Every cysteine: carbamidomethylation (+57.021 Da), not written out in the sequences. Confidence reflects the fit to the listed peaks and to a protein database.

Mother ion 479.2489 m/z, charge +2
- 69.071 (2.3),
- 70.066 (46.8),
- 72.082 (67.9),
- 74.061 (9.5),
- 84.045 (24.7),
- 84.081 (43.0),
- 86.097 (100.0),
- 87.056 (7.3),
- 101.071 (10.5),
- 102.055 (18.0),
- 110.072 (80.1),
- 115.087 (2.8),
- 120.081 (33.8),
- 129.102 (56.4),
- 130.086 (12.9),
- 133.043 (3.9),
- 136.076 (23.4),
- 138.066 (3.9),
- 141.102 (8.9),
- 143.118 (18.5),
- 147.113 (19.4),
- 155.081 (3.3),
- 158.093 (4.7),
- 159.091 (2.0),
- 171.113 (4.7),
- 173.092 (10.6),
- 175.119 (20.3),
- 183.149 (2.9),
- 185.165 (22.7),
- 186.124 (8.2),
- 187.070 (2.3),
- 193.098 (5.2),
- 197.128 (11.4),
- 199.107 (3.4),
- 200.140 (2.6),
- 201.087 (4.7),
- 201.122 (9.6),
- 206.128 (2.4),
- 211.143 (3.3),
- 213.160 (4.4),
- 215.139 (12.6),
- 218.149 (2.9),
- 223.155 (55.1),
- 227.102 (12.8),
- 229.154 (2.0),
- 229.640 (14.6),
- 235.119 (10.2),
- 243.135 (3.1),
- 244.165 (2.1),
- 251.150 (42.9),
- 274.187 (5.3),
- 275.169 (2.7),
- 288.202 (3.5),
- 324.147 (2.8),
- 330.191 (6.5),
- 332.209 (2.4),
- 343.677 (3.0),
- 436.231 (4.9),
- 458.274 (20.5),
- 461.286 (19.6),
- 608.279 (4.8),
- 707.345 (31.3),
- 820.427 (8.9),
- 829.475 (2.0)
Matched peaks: V immonium at 72.08 | L/I immonium at 86.10 | N immonium at 87.06 | H immonium at 110.07 | F immonium at 120.08 | y1-NH3 at 158.09 | y1 at 175.12 | int LV-CO at 185.17 | int LV at 213.16 | a2 at 223.16 | b2 at 251.15 | b3-H2O at 332.21 | y3 at 436.23 | y5 at 608.28 | y6 at 707.35 | y7 at 820.43
Best match: HLVGDNFR (confidence 98%)
Mods: none
Intensity explained: 49%
From protein: Protein disulfide-isomerase A5 (Pdia5, Q921X9)
Position in protein: 399-406
Organism: Mus musculus

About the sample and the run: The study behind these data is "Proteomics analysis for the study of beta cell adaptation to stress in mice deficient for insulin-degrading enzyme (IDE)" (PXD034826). The sample was sourced from Mus musculus. Recorded for this sample: strain: NOD; material: pancreatic islets. The protein sample was treated with trypsin for digestion. Measured on timsTOF. Processing: isotope clusters collapsed and converted to charge 1; other peaks left as measured.